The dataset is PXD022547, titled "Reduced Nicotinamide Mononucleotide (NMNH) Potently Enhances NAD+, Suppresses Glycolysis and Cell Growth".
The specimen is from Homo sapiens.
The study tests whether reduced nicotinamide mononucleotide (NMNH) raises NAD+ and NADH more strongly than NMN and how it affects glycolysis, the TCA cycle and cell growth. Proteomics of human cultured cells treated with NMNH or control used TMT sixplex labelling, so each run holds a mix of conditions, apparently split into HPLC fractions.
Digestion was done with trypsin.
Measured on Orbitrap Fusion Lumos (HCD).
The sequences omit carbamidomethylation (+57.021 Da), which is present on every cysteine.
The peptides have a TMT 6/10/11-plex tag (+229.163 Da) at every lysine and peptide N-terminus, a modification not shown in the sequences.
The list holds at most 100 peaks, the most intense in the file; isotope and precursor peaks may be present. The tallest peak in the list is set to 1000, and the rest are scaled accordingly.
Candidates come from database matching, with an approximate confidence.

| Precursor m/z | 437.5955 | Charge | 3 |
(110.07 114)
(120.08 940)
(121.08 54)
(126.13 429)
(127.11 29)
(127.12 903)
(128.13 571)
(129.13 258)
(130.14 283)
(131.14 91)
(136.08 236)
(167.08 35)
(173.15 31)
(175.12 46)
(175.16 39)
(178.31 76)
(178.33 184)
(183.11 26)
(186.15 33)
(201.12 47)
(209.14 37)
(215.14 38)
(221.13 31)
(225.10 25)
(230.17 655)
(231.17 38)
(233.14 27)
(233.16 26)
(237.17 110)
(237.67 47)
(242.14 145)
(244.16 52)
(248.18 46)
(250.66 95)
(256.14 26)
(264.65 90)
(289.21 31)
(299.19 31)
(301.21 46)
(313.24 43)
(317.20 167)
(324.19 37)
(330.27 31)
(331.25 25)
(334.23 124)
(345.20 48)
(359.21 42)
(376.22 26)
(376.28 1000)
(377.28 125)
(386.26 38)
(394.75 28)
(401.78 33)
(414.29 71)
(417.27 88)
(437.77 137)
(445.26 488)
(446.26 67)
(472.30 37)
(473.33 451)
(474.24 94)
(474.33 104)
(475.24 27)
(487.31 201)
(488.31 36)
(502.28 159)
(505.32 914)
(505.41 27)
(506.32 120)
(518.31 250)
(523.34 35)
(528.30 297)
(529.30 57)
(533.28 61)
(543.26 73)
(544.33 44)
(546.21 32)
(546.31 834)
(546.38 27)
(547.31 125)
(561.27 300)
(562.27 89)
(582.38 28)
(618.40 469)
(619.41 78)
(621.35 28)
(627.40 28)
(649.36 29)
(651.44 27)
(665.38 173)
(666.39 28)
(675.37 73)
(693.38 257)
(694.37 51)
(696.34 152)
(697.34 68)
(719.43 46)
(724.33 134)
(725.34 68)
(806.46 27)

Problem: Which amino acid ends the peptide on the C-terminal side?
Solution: The residue is lysine (K).

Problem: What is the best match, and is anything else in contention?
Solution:
1) SQTFLEK: 99%

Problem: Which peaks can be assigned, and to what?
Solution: immonium F = 120.08, immonium F isotope = 121.08, reporter ion = 126.13, reporter ion = 127.12, reporter ion = 128.13, reporter ion = 129.13, reporter ion = 130.14, reporter ion = 131.14, whole tag = 230.17, whole tag isotope = 231.17, y2-H2O++ = 244.16, a1+ = 289.21, b1+ = 317.20, y1+ = 376.28, y1+ isotope = 377.28, a2+ = 417.27, b2+ = 445.26, y2-H2O+ = 487.31, y2-H2O+ isotope = 488.31, y2+ = 505.32, y2+ isotope = 506.32, a3+ = 518.31, b3-H2O+ = 528.30, b3-H2O+ isotope = 529.30, b3+ = 546.31, b3+ isotope = 547.31, y3+ = 618.40, y3+ isotope = 619.41, a4+ = 665.38, b4-H2O+ = 675.37, b4+ = 693.38, b4+ isotope = 694.37, b5+ = 806.46